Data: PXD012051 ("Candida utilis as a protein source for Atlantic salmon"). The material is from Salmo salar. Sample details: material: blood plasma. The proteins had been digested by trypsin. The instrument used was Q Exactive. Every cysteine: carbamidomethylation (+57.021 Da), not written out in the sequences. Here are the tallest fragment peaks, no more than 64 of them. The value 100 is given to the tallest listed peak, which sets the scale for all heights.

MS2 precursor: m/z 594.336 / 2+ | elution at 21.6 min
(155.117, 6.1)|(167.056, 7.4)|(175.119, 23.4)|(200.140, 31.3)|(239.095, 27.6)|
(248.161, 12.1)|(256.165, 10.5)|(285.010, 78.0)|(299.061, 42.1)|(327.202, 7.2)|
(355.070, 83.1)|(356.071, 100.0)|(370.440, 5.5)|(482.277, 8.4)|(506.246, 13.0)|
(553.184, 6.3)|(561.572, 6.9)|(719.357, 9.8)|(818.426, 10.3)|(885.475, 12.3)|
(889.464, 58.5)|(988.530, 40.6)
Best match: AKVAVNVEETK
P(correct): 0.99
Modifications: none
Molecular formula: C51H90N14O18
Calculated monoisotopic mass: 1186.6558 Da
Share of listed intensity explained: 29%
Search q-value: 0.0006
Neutral mass: 1186.657 Da
Residues the ladder does not order: A1-K2, N6-V7, T10-K11
Annotated peaks:
889.464 y8
988.530 y9
200.140 b2
506.246 y4
248.161 y2
818.426 y7
719.357 y6